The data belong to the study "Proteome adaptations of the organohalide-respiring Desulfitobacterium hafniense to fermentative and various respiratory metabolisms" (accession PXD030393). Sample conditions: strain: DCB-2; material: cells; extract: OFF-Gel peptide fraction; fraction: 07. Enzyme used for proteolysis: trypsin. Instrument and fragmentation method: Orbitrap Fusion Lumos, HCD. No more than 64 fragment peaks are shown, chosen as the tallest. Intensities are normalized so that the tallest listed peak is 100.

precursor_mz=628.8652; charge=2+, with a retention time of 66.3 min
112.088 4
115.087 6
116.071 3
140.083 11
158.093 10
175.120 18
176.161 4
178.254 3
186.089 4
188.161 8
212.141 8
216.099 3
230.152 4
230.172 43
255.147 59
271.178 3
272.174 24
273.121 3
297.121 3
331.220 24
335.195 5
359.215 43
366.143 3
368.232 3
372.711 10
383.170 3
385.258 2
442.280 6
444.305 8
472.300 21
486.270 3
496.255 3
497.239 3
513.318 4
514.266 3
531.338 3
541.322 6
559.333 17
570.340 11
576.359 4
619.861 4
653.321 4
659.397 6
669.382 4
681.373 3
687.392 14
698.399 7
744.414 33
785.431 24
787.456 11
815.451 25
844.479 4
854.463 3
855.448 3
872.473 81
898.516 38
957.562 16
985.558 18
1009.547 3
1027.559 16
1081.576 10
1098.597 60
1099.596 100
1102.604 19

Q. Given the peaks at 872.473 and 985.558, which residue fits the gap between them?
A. The spacing comes out at 113.085. That corresponds to leucine or isoleucine (L/I), residue mass 113.084.

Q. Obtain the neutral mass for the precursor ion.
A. The neutral mass is 1255.716 Da, from (m/z − 1.00728) × 2.

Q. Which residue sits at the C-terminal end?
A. Arginine, R.

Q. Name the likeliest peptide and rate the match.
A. (tmt)-ELSQGAGLPR
Estimated confidence: high

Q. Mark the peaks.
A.
imm. R-NH3: 112.088
y1-NH3+: 158.093
y1+: 175.120
internal QG: 186.089
internal SQ: 216.099
cleaved tag: 230.172
y2-NH3+: 255.147
y2+: 272.174
internal SQG: 273.121
a1+: 331.220
b1+: 359.215
y3-NH3+: 368.232
y3+: 385.258
y4+: 442.280
a2+: 444.305
b2+: 472.300
y5+: 513.318
a3+: 531.338
b3-H2O+: 541.322
b3+: 559.333
y6+: 570.340
parent-H2O++: 619.861
a4+: 659.397
b4-H2O+: 669.382
y7-NH3+: 681.373
b4+: 687.392
y7+: 698.399
b5+: 744.414
y8+: 785.431
a6+: 787.456
b6+: 815.451
a7+: 844.479
b7-H2O+: 854.463
b7-NH3+: 855.448
b7+: 872.473
y9+: 898.516
a8+: 957.562
b8+: 985.558

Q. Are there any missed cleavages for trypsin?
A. No missed sites.

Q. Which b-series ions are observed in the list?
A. b1, b2, b3, b4, b5, b6, b7 and b8.

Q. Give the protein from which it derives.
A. Uncharacterized protein (Dhaf_1512, B8FP39), residues 44 to 53.

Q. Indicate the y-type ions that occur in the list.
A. y1, y2, y3, y4, y5, y6, y7, y8 and y9.